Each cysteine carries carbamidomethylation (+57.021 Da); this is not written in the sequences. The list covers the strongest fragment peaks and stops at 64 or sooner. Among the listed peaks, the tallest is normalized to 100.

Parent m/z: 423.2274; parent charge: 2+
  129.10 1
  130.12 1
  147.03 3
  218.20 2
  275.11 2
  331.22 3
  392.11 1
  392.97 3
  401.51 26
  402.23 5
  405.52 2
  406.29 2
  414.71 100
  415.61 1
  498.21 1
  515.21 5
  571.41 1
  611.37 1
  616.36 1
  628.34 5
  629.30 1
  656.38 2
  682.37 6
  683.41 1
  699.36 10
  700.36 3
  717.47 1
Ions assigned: 147.03: y1; 218.20: y2; 331.22: y3; 515.21: b4; 628.34: b5; 699.36: b6; 682.37: b6-NH3; 414.71: precursor-H2O++; 629.30: b5 isotope; 683.41: b6-NH3 isotope; 700.36: b6 isotope
First choice: [+43.0058]-GREELAK, good, 85%
Elemental formula: C34H60N12O13
Matched intensity: 72%
Bonds covered: 3 of 6
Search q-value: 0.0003
Observed mass: 844.440 Da

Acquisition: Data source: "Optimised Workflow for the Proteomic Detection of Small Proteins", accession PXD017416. The material is from Bacillus subtilis subsp. subtilis str. 168. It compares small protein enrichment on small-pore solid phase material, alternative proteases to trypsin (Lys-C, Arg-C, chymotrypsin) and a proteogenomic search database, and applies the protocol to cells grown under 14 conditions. Sample conditions: strain: 168 trp+; material: cells; extract: Lys-C digest; method: LTQ Orbitrap Elite, CID. Protein digestion was performed with trypsin. Precursors were fragmented using CID. Expect fragment mass errors of up to 0.5 m/z.